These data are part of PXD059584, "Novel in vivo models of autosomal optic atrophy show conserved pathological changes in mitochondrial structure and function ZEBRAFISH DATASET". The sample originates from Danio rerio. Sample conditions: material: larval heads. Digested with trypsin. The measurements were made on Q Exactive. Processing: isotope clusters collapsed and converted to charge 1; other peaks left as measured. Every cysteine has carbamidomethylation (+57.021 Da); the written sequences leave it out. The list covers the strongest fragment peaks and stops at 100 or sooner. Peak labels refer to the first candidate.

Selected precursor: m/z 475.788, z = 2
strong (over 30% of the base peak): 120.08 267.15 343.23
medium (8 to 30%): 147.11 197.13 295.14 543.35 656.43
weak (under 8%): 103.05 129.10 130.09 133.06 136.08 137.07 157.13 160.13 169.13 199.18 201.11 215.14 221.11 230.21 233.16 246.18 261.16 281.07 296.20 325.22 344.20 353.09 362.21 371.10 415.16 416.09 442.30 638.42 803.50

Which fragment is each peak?
  120.08 Imm-F
  129.10 y1-18
  130.09 y1-17
  147.11 y1
  169.13 internal VP-28
  197.13 internal VP
  215.14 internal LT
  233.16 internal FL-28
  246.18 y2
  261.16 internal FL
  267.15 a2
  295.14 b2
  296.20 internal VPV
  325.22 y3-18
  343.23 y3
  344.20 internal FLT-18
  362.21 internal FLT
  442.30 y4
  543.35 y5
  638.42 y6-18
  656.43 y6
  803.50 y7

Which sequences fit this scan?
FFLTVPVK
Estimated confidence: near certain

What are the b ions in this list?
b2.

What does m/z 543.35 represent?
m/z 543.35 is y5: the last 5 residues (TVPVK), charge 1+.

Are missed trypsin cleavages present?
None were missed.

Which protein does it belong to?
Inactive dipeptidyl peptidase 10 isoform X2 (dpp10, A0AC58GIC8), residues 384 to 391.